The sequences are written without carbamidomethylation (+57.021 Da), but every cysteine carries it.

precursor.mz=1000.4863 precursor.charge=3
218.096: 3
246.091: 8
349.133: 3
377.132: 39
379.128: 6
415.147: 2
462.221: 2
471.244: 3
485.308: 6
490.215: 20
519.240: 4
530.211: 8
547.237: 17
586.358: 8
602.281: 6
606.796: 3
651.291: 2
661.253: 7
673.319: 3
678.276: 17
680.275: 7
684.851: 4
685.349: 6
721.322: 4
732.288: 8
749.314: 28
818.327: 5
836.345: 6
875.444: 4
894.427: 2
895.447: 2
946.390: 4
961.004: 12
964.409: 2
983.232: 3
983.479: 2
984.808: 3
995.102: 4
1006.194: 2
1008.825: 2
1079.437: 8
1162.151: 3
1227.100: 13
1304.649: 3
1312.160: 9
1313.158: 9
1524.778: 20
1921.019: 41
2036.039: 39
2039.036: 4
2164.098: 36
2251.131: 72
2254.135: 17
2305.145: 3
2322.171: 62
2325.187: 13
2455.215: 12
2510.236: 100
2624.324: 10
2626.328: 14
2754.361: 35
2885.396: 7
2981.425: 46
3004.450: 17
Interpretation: NMMLGMASQDPSLVGVRPNGQDDTPQLK
Estimated probability: 0.99
Modifications: none | Formula: C124H207N37O43S3 | Theoretical neutral mass: 2998.4311 Da | Intensity explained: 77% | Backbone bonds with an ion: 15 of 27 | Protein: Efflux pump membrane transporter (acrB2, A0A0H3C4R5) | Precursor neutral mass: 2998.437 Da | Residues the ladder does not order: P11-V14, G15-V16, P18-D23, P25-K28
Identified fragments:
a2: 218.096
b2: 246.091
a3: 349.133
b3: 377.132
a4: 462.221
y4: 485.308
b4: 490.215
a5: 519.240
b5-NH3: 530.211
b5: 547.237
y5: 586.358
y11++: 606.796
b6-NH3: 661.253
b6: 678.276
y12++: 684.851
y12++ M+1: 685.349
a7: 721.322
b7-NH3: 732.288
b7: 749.314
b8: 836.345
b17++: 894.427
b9-H2O: 946.390
y18++: 961.004
b9: 964.409
y9-H2O: 983.479
b10: 1079.437
y23++: 1227.100
y25++: 1312.160
y14: 1524.778
y18: 1921.019
y19: 2036.039
y20: 2164.098
y21: 2251.131
y22-NH3: 2305.145
y22: 2322.171
y24: 2510.236
y26: 2754.361
y27: 2885.396

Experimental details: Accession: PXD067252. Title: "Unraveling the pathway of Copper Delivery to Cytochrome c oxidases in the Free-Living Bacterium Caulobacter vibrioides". Sample organism: Caulobacter vibrioides NA1000. Recorded for this sample: strain: NA1000; material: whole cells. The sample was digested using trypsin. Instrument used: timsTOF Pro.